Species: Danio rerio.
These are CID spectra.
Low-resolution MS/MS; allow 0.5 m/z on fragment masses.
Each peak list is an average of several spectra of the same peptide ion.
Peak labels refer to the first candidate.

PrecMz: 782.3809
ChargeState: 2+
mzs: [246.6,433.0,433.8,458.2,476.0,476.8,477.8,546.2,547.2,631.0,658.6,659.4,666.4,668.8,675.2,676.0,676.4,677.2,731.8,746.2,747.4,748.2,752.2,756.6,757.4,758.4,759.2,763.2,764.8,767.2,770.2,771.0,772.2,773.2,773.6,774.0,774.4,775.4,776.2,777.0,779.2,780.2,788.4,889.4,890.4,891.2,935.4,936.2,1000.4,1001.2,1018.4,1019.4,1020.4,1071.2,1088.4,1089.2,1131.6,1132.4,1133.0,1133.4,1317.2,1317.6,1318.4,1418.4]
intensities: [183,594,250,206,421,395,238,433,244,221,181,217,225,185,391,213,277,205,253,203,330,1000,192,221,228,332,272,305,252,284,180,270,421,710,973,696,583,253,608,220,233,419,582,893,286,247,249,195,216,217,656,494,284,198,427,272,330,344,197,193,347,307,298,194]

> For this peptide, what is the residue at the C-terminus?
Lysine (K)

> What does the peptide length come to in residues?
13 amino acid residues.

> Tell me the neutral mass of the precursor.
(m/z − 1.00728) × 2 = 1562.747 Da.

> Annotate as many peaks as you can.
433.0 b3+, 458.2 y4-H2O+, 476.0 y4+, 546.2 b4+, 659.4 y11++, 675.2 b5+, 770.2 y7-H2O+, 773.6 precursor-H2O++, 776.2 b6+, 788.4 y7+, 889.4 y8+, 890.4 y8+ isotope, 1000.4 y9-H2O+, 1018.4 y9+, 1019.4 y9+ isotope, 1088.4 b9+, 1131.6 y10+, 1317.6 y11+, 1318.4 y11+ isotope

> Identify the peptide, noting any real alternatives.
M[+15.9949]VWIETPTNPTMK, very strong, 99%

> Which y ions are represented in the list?
y4, y7, y8, y9, y10 and y11.

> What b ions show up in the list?
b3, b4, b5, b6 and b9.